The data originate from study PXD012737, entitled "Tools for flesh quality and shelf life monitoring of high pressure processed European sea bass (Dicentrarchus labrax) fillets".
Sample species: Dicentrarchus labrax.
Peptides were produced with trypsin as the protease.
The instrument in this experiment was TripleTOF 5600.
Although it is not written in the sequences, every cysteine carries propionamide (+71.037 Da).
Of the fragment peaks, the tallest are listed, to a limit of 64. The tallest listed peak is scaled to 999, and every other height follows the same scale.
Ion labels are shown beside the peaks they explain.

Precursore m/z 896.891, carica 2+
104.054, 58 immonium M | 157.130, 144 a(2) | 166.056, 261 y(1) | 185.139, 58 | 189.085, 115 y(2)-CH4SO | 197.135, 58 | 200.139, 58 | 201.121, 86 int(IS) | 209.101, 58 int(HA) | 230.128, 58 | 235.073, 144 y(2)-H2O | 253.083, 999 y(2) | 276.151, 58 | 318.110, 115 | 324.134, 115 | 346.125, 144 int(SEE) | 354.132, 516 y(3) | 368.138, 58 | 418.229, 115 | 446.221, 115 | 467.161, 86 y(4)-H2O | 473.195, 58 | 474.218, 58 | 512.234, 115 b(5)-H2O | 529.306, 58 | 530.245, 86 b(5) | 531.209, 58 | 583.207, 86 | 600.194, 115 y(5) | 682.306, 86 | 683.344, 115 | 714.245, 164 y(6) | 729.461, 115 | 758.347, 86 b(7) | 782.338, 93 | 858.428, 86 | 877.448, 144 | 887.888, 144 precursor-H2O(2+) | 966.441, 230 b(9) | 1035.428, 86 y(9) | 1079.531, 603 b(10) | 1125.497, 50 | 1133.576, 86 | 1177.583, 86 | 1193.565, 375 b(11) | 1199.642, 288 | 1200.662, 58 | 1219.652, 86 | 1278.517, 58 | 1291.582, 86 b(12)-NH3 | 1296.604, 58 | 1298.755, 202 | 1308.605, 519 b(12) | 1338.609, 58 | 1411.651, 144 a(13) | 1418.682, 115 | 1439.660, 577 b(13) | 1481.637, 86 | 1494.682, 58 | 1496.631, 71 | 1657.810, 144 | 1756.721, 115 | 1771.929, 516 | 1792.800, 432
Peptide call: AISEELDHALNDMTSM[Oxidation] - high, 99%
Chemical formula: C72H117N19O30S2; Calculated mass: 1791.7655 Da; Intensity explained: 58%; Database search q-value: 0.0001; Observed mass: 1791.767 Da; Residues the ladder does not order: A1-E5, L6-D7, H8-A9